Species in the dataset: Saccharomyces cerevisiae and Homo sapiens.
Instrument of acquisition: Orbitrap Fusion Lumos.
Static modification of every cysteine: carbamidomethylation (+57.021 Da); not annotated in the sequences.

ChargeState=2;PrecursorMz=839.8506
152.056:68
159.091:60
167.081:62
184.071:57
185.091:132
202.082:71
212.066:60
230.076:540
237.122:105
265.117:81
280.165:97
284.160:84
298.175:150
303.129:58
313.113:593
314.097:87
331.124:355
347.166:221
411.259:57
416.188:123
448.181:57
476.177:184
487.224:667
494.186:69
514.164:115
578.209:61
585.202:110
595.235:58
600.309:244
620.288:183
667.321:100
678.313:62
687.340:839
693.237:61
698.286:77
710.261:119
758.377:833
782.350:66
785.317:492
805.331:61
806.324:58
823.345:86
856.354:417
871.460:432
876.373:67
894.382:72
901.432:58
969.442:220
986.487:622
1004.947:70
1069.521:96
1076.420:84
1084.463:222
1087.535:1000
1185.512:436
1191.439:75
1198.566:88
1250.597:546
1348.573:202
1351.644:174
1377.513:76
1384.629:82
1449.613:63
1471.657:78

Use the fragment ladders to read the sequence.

The precursor ion (m/z 839.8506, charge 2+) has a neutral mass of 1677.687 Da.

y series, read from the C-terminus, beginning at water plus a proton (19.018):
y(n) 347.166: +328.148 = residues not identified by this step
y(n) 514.164: +166.998 = S(+79.97)
y(n) 585.202: +71.038 = A
y(n) 698.286: +113.084 = L/I
y(n) 785.317: +87.031 = S
y(n) 856.354: +71.037 = A
y(n) 969.442: +113.088 = L/I
y(n) 1084.463: +115.021 = D
y(n) 1185.512: +101.049 = T
y(n) 1348.573: +163.061 = Y
y(n) 1449.613: +101.040 = T
Going from the last y ion to the whole peptide (MH+): 229.08 = tentatively D + N, order unknown

The b ions, taken from the N-terminus, build up from a proton (1.007):
b2 230.076: +229.069 = tentatively D + N, order unknown
b3 331.124: +101.048 = T
b4 494.186: +163.062 = Y
b5 595.235: +101.049 = T
b6 710.261: +115.026 = D
b7 823.345: +113.084 = L/I
b8 894.382: +71.037 = A

Together the steps give [229.069 Da]TYTDLASLAS(+79.97)[328.148 Da], with each open stretch written as its mass. Leu and Ile weigh the same, so both are written L.

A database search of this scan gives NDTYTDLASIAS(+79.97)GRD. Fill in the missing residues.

ND weighs 229.070, for the gap of 229.069.
GRD weighs 328.150, for the gap of 328.148.
Peptide mass: 1677.688 Da (calculated).

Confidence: 0.99
Ions assigned: 202.082 -> a2; 212.066 -> b2-H2O; 230.076 -> b2; 237.122 -> internal-TY-CO; 265.117 -> internal-TY; 303.129 -> a3; 313.113 -> b3-H2O; 314.097 -> b3-NH3; 331.124 -> b3; 347.166 -> y3; 416.188 -> y4-H3PO4; 476.177 -> b4-H2O; 487.224 -> y5-H3PO4; 494.186 -> b4; 514.164 -> y4; 578.209 -> b5-NH3; 585.202 -> y5; 595.235 -> b5; 600.309 -> y6-H3PO4; 687.340 -> y7-H3PO4; 693.237 -> b6-NH3; 698.286 -> y6; 710.261 -> b6; 758.377 -> y8-H3PO4; 785.317 -> y7; 805.331 -> b7-H2O; 806.324 -> b7-NH3; 823.345 -> b7; 856.354 -> y8; 871.460 -> y9-H3PO4; 876.373 -> b8-H2O; 894.382 -> b8; 969.442 -> y9; 986.487 -> y10-H3PO4; 1084.463 -> y10; 1087.535 -> y11-H3PO4; 1185.512 -> y11; 1250.597 -> y12-H3PO4; 1348.573 -> y12; 1351.644 -> y13-H3PO4; 1449.613 -> y13